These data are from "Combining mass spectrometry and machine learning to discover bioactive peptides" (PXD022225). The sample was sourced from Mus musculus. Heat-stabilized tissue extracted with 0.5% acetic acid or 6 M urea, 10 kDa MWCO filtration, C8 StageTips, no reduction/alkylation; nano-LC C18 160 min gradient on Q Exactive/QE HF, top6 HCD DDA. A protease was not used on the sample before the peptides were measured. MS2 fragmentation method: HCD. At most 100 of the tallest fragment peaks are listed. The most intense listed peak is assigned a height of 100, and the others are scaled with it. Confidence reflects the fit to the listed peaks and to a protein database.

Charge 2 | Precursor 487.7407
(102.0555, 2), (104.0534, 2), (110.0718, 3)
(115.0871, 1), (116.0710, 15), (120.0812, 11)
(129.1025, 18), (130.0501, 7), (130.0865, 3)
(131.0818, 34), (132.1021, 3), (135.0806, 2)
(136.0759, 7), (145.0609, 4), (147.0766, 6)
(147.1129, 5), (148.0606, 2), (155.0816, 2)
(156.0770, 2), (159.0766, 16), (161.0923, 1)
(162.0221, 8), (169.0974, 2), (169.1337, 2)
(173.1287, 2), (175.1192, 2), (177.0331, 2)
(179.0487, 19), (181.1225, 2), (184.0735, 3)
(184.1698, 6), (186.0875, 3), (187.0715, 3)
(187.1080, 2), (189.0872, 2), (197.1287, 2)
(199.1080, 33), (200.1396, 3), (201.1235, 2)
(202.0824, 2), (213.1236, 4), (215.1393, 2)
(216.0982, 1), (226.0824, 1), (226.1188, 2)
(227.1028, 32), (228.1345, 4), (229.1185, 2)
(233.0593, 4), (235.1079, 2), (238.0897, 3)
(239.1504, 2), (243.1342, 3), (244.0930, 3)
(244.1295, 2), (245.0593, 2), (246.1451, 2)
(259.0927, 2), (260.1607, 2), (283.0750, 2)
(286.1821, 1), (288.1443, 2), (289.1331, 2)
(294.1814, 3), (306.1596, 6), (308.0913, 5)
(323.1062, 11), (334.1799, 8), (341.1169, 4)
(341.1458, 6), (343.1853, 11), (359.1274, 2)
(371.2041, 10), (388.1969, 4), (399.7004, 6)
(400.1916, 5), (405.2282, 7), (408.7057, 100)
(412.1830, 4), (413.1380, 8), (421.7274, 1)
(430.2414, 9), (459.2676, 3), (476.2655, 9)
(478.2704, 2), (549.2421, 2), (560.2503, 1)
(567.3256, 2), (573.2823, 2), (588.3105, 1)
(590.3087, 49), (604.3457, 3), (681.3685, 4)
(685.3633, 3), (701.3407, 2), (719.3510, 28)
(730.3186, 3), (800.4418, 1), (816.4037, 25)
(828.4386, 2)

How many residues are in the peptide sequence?
9 residues.

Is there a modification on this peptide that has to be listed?
Negative.

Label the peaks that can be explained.
408.71  y7++
590.31  y5
131.08  a2
199.11  PE-CO internal
227.10  PE internal
719.35  y6
816.40  y7
159.08  b2
476.27  y4
405.23  y3
341.15  PEN internal
306.16  y2
399.70  y7-H2O++
400.19  y7-NH3++
228.13  a3
412.18  APEN internal
186.09  NA internal
244.09  EN internal
701.34  y6-H2O
289.13  y2-NH3
102.06  Imm-E
573.28  y5-NH3
104.05  Imm-M
169.10  AP internal
216.10  EN-CO internal
226.08  EN-H2O internal

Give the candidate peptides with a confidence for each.
  SAPENAVRM 99%

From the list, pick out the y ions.
y2, y3, y4, y5, y6 and y7.